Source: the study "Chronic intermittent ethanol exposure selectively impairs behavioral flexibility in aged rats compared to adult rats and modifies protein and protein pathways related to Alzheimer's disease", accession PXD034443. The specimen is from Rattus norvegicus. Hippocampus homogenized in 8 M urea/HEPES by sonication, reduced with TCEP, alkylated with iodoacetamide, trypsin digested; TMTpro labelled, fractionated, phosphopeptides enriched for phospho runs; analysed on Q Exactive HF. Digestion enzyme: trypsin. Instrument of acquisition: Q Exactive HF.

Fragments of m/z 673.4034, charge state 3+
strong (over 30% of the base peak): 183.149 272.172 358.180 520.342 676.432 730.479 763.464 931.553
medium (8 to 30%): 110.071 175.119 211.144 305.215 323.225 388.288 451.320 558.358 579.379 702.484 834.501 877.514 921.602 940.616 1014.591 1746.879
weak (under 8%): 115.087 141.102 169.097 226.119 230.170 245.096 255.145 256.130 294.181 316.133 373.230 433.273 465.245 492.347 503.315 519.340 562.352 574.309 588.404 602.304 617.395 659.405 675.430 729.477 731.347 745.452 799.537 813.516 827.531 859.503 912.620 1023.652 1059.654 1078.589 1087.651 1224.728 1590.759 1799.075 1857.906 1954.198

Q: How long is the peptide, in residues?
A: 13 residues long.

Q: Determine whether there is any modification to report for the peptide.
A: Yes. Reportable: a TMTpro tag on K2, oxidation on M7 and a TMTpro tag on K13.

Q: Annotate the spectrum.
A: 141.102 [int PA-CO], 169.097 [int PA], 183.149 [int PI-CO], 211.144 [int PI], 226.119 [int PQ], 245.096 [int M(ox)P], 256.130 [int PAS], 305.215 [tag ion], 316.133 [int M(ox)PA], 358.180 [int PIM(ox)], 373.230 [y4-H2O++], 451.320 [y1], 492.347 [a2], 503.315 [b2-NH3], 520.342 [b2], 562.352 [y2-NH3], 579.379 [y2], 617.395 [b3], 659.405 [y3-NH3], 676.432 [y3], 702.484 [a4], 730.479 [b4], 745.452 [y4-H2O], 763.464 [y4], 799.537 [a5], 827.531 [b5], 834.501 [y5], 912.620 [a6], 931.553 [y6], 940.616 [b6], 1014.591 [y7-CH4SO], 1023.652 [b7-CH4SO], 1059.654 [a7], 1078.589 [y7], 1087.651 [b7], 1224.728 [y9-CH4SO]

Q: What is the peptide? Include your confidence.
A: SK(tmtpro)PIPIM(ox)PASPQK(tmtpro) - near certain

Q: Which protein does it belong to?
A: Dynamin-1-like protein (Dnm1l, O35303), residues 626 to 638.

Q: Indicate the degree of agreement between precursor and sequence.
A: Theoretical m/z 673.4036; mass error -0.4 ppm.

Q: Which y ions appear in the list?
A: y1, y2, y3, y4, y5, y6 and y7.

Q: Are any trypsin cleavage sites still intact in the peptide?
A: Zero.